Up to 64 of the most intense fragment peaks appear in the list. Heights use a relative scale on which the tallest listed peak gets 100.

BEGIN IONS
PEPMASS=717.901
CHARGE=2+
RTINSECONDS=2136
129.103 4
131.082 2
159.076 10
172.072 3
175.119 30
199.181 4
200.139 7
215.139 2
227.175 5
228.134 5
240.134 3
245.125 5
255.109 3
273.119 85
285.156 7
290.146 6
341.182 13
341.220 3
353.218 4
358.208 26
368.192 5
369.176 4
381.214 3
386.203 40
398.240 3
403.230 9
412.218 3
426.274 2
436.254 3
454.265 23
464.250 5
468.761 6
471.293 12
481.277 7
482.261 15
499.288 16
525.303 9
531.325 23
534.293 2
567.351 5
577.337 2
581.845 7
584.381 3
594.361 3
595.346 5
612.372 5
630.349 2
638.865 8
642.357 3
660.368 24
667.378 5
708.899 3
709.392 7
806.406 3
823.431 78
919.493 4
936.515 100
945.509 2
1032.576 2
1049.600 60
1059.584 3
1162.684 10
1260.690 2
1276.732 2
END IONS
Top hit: TGNLLLYEKLDR (confidence 99%)
PTMs: none
Molecular formula: C64H107N17O20
Monoisotopic mass: 1433.7878 Da
Matched intensity: 90%
Backbone bonds with an ion: 11 of 11
Observed mass: 1433.787 Da
Matched peaks:
175.119  y1
290.146  y2
403.230  y3
531.325  y4
660.368  y5
823.431  y6
412.218  y6(2+)
936.515  y7
468.761  y7(2+)
1049.600  y8
525.303  y8(2+)
1162.684  y9
581.845  y9(2+)
1276.732  y10
638.865  y10(2+)
667.378  y11(2+)
159.076  b2
273.119  b3
386.203  b4
499.288  b5
612.372  b6
1032.576  b9
1260.690  b11
642.357  y5-18
806.406  y6-17
919.493  y7-17
630.349  y10-17(2+)
255.109  b3-18
368.192  b4-18
369.176  b4-17
481.277  b5-18
482.261  b5-17
594.361  b6-18
595.346  b6-17
131.082  a2
245.125  a3
358.208  a4
471.293  a5
584.381  a6
708.899  precursor-18(2+)
709.392  precursor-17(2+)
172.072  int. GN
199.181  int. LL-28
200.139  int. NL-28
227.175  int. LL
228.134  int. NL
285.156  int. GNL
341.220  int. NLL
398.240  int. GNLL
534.293  int. LYEK

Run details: Recorded for this sample: run type: standard. Frag. method: HCD. The sample consists of synthetic peptides.